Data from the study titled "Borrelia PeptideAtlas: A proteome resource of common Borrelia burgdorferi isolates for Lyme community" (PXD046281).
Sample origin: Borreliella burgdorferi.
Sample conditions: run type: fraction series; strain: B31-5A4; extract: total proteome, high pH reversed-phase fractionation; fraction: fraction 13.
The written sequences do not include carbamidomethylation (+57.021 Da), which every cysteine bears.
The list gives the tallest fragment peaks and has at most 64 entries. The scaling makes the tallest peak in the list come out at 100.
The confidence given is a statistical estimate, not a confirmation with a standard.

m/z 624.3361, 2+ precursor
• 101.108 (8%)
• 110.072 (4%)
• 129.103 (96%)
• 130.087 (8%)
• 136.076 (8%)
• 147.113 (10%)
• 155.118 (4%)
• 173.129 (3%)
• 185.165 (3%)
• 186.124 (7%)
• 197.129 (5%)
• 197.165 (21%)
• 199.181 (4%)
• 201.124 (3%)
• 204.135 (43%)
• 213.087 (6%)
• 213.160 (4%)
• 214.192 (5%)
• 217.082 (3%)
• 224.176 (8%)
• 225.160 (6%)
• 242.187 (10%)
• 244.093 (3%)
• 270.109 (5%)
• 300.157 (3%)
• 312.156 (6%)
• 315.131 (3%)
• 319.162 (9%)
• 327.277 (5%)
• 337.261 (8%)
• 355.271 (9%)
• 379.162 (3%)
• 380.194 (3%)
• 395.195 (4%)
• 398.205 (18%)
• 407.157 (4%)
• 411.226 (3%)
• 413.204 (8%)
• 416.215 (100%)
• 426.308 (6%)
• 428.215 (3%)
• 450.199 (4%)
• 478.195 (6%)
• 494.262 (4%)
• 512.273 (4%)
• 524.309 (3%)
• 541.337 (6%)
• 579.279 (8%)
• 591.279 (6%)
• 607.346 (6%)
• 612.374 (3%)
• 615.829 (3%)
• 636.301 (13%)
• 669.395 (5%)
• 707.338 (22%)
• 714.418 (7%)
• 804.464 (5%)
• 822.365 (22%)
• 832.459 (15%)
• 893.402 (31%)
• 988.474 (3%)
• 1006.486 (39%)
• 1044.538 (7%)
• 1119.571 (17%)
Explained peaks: 101.108 is a1+, 129.103 is y1-H2O+, 130.087 is y1-NH3+, 136.076 is imm Y, 147.113 is y1+, 186.124 is y2-H2O+, 204.135 is y2+, 213.087 is internal PN[+0.9840], 214.192 is a2+, 224.176 is b2-H2O+, 225.160 is b2-NH3+, 242.187 is b2+, 244.093 is internal DAG, 270.109 is internal PN[+0.9840]G, 300.157 is internal LAD, 315.131 is internal ADAG, 319.162 is y3+, 327.277 is a3+, 337.261 is b3-H2O+, 355.271 is b3+, 398.205 is y4-H2O+, 407.157 is internal DAGY, 416.215 is y4+, 426.308 is b4+, 524.309 is b5-NH3+, 541.337 is b5+, 579.279 is y5+, 612.374 is b6+, 615.829 is parent-NH3++, 636.301 is y6+, 669.395 is b7+, 707.338 is y7+, 804.464 is a8+, 822.365 is y8+, 832.459 is b8+, 893.402 is y9+, 988.474 is y10-H2O+, 1006.486 is y10+, 1044.538 is b10+, 1119.571 is y11+
Candidate: KLLADAGYPN[+0.9840]GK 99%
Modified residues: deamidation on N10; Monoisotopic mass: 1246.6558 Da; Matched intensity: 83%; Cleavages seen: 11 of 11; Residues whose order the peaks leave open: none